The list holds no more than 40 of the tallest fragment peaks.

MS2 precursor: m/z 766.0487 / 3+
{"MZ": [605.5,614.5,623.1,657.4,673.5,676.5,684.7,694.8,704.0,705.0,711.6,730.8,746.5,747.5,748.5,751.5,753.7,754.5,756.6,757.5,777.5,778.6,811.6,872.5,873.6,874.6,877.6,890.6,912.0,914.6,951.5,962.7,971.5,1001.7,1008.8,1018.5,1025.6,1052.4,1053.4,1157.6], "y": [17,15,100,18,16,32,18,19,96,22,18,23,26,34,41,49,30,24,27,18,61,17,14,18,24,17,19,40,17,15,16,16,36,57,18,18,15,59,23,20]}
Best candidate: YMGEVHSFTPEQITAMLLTK
Certainty: almost certain, 99%
Modifications: none; Chemical formula: C103H162N24O31S2; Monoisotopic mass: 2295.1279 Da; Precursor mass error: -1.6 ppm; Bonds covered: 9 of 19; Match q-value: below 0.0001; Precursor neutral mass: 2295.124 Da
Labelled peaks:
605.5: y5
623.1: y11^2
673.5: y12^2
676.5: y6
704.0: b12^2
751.5: b13-H2O^2
777.5: y7
778.6: y7 M+1
873.6: y8-NH3
890.6: y8
912.0: b16^2
951.5: b8
1001.7: y18^2
1018.5: y9
1052.4: b9
1053.4: b9 M+1

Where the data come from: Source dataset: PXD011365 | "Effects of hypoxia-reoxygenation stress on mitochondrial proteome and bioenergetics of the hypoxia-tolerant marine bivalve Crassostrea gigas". Source species: Magallana gigas. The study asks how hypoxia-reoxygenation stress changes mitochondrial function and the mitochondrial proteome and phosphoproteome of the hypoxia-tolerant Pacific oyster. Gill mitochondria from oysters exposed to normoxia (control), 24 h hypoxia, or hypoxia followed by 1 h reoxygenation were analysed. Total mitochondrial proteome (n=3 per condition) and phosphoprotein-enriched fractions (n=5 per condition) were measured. Recorded for this sample: material: gill mitochondria; extract: phosphoprotein-enriched mitochondrial proteins. Enzymatic digestion was performed using trypsin. Expect fragment mass errors of up to 0.5 m/z.